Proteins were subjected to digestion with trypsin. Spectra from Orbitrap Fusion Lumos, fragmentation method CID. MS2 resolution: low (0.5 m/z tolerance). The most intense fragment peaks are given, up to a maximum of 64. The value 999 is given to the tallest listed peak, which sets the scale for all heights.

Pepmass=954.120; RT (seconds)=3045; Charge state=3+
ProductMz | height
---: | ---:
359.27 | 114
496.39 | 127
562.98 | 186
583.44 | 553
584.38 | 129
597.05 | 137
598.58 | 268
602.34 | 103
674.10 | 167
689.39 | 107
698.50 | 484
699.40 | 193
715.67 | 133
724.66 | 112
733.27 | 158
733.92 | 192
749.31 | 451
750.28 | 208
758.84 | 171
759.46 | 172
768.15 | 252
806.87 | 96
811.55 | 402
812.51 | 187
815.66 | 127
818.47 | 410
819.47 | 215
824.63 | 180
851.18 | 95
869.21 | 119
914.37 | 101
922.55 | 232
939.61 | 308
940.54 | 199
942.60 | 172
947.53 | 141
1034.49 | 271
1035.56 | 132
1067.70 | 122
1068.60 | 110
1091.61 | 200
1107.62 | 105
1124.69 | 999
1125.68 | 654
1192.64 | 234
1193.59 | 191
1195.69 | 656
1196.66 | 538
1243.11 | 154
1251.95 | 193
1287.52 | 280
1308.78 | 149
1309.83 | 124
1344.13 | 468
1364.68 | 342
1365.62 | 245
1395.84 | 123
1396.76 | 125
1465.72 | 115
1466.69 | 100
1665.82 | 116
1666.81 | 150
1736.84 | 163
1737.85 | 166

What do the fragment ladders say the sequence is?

The precursor sits at m/z 954.120 with charge 3+, so the neutral mass is 2859.338 Da.

y series, read from the C-terminus, beginning at water plus a proton (19.018):
y? 496.39: +477.37 = a gap, not read here
y? 583.44: +87.05 = S
y? 698.50: +115.06 = D
y? 811.55: +113.05 = L/I
y? 939.61: +128.06 = Q
y? 1067.70: +128.09 = Q
y? 1124.69: +56.99 = G
y? 1195.69: +71.00 = A
y? 1308.78: +113.09 = L/I
y? 1395.84: +87.06 = S
Going from the last y ion to the whole peptide (MH+): 1464.51 = a gap, not read here

The b ions, taken from the N-terminus, build up from a proton (1.007):
b? 602.34: +601.33 = a mass that would fit W + W, after taking off the terminal +229.16
b? 689.39: +87.05 = S
b? 818.47: +129.08 = E
b? 947.53: +129.06 = E
b? 1034.49: +86.96 = S
b? 1091.61: +57.12 = G
b? 1192.64: +101.03 = T
b? 1364.68: +172.04 = perhaps A + T, or D + G (order unknown)
b? 1465.72: +101.04 = T
b? 1665.82: +200.10 = perhaps A + E, or L/I + S, or T + V (order unknown)
b? 1736.84: +71.02 = A

The steps fix <gap 601.33>SEESGT<gap 172.04>TSLAGQQLDS<gap 477.37>, where a mass stands for residues that they leave open. Leu and Ile weigh the same, so both are written L.

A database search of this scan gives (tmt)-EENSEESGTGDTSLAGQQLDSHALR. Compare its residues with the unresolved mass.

(tmt)-EEN weighs 601.291, for the gap of 601.33.
GD weighs 172.048, for the gap of 172.04.
HALR weighs 477.281, for the gap of 477.37.
The peptide's calculated mass is 2859.332 Da.

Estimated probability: 99%
Fragment ions: y4 at 496.39 | y5 at 583.44 | y6 at 698.50 | y7 at 811.55 | y8 at 939.61 | y9 at 1067.70 | y10 at 1124.69 | y10^2 at 562.98 | y11 at 1195.69 | y11^2 at 598.58 | y12 at 1308.78 | y13 at 1395.84 | y14^2 at 749.31 | y15^2 at 806.87 | y18^2 at 914.37 | b3 at 602.34 | b4 at 689.39 | b5 at 818.47 | b6 at 947.53 | b7 at 1034.49 | b8 at 1091.61 | b9 at 1192.64 | b9^2 at 597.05 | b11 at 1364.68 | b12 at 1465.72 | b12^2 at 733.27 | b14 at 1665.82 | b15 at 1736.84 | b15^2 at 869.21 | b23^2 at 1287.52 | y8-NH3 at 922.55 | y10-NH3 at 1107.62 | b13-H2O^2 at 768.15 | b14-H2O^2 at 824.63 | b1 or y3 at 359.27 | y24^2 or b22^2 at 1251.95 | y6 iso1 at 699.40 | y7 iso1 at 812.51 | b5 iso1 at 819.47 | y8 iso1 at 940.54 | b7 iso1 at 1035.56 | y10 iso1 at 1125.68 | b9 iso1 at 1193.59 | y11 iso1 at 1196.66 | y12 iso1 at 1309.83 | b11 iso1 at 1365.62 | y13 iso1 at 1396.76 | b12 iso1 at 1466.69 | b14 iso1 at 1666.81 | b15 iso1 at 1737.85